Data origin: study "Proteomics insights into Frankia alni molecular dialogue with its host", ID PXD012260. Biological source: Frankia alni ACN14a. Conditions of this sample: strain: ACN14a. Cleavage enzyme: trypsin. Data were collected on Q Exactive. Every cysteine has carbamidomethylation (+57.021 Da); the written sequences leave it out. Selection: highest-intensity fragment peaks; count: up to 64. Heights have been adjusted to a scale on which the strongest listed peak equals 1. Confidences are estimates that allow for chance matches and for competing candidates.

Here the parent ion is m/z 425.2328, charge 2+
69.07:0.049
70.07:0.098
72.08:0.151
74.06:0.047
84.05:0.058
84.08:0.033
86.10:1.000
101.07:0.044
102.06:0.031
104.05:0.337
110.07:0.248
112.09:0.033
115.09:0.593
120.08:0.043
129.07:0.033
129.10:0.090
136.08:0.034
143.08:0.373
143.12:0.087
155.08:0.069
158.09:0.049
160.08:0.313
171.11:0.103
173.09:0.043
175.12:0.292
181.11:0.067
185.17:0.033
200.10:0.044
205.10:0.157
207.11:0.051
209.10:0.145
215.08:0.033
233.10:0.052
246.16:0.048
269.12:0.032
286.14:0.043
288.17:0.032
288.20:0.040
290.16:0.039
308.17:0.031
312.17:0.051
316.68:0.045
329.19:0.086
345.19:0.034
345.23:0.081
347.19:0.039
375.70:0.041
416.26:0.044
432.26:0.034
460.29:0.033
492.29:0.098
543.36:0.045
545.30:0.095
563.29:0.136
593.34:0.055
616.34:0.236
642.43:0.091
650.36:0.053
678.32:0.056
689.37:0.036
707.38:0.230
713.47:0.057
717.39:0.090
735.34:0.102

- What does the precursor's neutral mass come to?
  848.451 Da, obtained as 2 × (m/z − 1.00728).

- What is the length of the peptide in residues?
  Peptide length = 9 residues.

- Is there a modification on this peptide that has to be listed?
  Negative.

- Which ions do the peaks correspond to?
  y1 +R at 175.12, y2 +A at 246.16, y3 +V at 345.23, y4 +F at 492.29, y5 +T at 593.34, y6 +G at 650.36, y7 +G at 707.38, b2 +AA at 143.08, b3 +G at 200.10, y1-NH3 at 158.09, y5-H2O^2+ at 288.17, y6-H2O^2+ at 316.68, y7-H2O at 689.37, y7-H2O^2+ at 345.19, a2 at 115.09, imm(V) at 72.08, imm(T) at 74.06, imm(R-NH3) at 112.09, imm(F) at 120.08

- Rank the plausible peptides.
  AAGGTFVAR
Conf.: almost certain
Likely co-fragmented peptide: IGDAYGPR, 2+, precursor 424.72. Ions: b2 at 171.11, b3 at 286.14, y3 at 329.19, y5 at 563.29, y6 at 678.32, y7 at 735.34